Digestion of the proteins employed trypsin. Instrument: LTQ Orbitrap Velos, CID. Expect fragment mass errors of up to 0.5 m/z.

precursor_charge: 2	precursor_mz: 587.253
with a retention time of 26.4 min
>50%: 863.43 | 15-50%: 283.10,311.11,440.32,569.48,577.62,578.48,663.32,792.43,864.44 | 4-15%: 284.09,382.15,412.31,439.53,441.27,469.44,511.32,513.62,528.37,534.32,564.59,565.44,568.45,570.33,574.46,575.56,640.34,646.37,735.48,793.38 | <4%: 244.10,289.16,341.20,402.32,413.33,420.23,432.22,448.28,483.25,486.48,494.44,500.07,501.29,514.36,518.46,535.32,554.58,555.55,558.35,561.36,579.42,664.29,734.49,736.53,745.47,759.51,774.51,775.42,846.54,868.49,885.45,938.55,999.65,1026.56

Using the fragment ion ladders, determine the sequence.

With m/z 587.253 and charge 2+, the precursor has a neutral mass of 1172.491 Da.

y ions read from the C-terminal end; the starting point is water plus a proton (19.018):
y2 289.16: +270.14 = a gap that could be N + R
y3 420.23: +131.07 = M
y4 534.32: +114.09 = N
y5 663.32: +129.00 = E
y6 792.43: +129.11 = E
y7 863.43: +71.00 = A
y8 1026.56: +163.13 = Y
MH+ minus the last y ion: 146.94 = F

The b-ion series, read from the N-terminus, with a start of 1.007 (one proton):
b2 311.11: +310.10 = a gap that could be F + Y, or M(+15.99) + Y
b3 382.15: +71.04 = A
b4 511.32: +129.17 = E
b5 640.34: +129.02 = E
b7 885.45: +245.11 = a gap that could be M + N
Step from the final b ion to the whole peptide (MH+ - H2O): 270.04 = a gap that could be N + R

These steps get as far as FYAEENM(270.14 Da), leaving the gaps open.

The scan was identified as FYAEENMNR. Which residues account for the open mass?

NR accounts for the 270.14 gap (calc. 270.144).
Calculated mass 1172.492 Da; observed 1172.491 Da.

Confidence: 99%
What each peak is: a2 = 283.10; y2 = 289.16; b2 = 311.11; b3 = 382.15; y3-18 = 402.32; y3 = 420.23; y7^2+ = 432.22; a4 = 483.25; b4 = 511.32; y4 = 534.32; y4 M+1 = 535.32; p-18^2+ = 578.48; b5 = 640.34; y5-17 = 646.37; y5 = 663.32; y5 M+1 = 664.29; y6 = 792.43; y6 M+1 = 793.38; y7 = 863.43; y7 M+1 = 864.44; b7 = 885.45; y8 = 1026.56